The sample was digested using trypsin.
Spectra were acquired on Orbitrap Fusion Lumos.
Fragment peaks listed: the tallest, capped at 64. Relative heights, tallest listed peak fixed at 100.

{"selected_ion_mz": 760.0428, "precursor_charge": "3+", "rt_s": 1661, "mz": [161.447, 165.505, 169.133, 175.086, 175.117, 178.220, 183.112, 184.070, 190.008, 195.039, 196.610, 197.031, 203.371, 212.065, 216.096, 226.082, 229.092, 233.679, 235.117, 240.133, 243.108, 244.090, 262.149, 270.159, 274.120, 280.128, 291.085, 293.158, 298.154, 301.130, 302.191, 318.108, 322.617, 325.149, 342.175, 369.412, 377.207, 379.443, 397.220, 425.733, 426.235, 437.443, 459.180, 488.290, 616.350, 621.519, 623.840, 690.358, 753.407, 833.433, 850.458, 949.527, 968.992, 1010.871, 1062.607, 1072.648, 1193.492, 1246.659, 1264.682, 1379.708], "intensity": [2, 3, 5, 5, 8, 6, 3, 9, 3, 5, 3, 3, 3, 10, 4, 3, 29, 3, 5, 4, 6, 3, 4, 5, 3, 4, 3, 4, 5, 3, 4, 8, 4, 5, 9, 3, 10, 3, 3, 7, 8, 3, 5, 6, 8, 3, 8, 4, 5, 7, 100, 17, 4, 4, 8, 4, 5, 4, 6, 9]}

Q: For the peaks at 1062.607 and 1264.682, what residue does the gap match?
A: The match is tryptophan (W) with oxidation: gap 202.075, residue mass 202.074.

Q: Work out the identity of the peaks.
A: 175.117: y1, 212.065: b2-NH3, 216.096: TN internal, 229.092: b2, 235.117: PH internal, 243.108: NQ internal, 244.090: QD internal, 318.108: DW(ox) internal, 325.149: b3-NH3, 342.175: b3, 377.207: y6++, 425.733: y7++, 459.180: TNQD internal, 488.290: y4, 616.350: y5, 690.358: y11++, 753.407: y6, 833.433: y7-NH3, 850.458: y7, 949.527: y8, 1062.607: y9, 1264.682: y10, 1379.708: y11

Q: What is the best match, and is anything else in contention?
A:
- NNLTNQDVDW(ox)LVPHQANKR - good

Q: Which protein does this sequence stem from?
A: Beta-ketoacyl-[acyl-carrier-protein] synthase III (fabH, A5FM89), residues 243 to 261.

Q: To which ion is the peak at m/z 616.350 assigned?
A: Peak m/z 616.350 -> y5: the last 5 residues (QANKR), charge 1+.

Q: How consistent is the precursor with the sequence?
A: We calculate m/z 760.0490, so the error is -8.1 ppm.